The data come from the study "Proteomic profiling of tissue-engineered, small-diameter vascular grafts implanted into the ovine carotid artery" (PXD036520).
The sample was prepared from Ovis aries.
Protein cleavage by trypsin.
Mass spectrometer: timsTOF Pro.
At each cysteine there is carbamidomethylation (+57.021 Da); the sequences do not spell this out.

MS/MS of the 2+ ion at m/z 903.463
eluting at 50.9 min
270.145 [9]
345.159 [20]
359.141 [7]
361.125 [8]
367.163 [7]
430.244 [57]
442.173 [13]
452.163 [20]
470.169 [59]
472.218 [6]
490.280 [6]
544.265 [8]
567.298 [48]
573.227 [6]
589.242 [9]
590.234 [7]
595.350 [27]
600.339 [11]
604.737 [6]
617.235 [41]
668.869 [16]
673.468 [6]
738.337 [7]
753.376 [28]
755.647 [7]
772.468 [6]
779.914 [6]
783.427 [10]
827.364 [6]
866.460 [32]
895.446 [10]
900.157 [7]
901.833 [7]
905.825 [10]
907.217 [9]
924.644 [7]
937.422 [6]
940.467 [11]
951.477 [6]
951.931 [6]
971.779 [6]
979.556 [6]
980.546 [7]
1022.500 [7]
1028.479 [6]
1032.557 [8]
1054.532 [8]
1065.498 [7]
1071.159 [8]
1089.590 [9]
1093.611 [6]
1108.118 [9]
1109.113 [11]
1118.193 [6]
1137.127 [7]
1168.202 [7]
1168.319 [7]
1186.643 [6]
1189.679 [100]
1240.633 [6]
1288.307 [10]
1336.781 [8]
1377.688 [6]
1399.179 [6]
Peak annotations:
430.244 y4+
567.298 y5+
753.376 y6+
866.460 y7+
979.556 y8+
490.280 y8++
1189.679 y10+
595.350 y10++
668.869 y11++
359.141 b3+
470.169 b4+
617.235 b5+
827.364 b7+
940.467 b8+
452.163 b4-H2O+
442.173 a4+
589.242 a5+
Ranked matches:
- CPTQ(-17.03)FPLILWHPSAR	0.75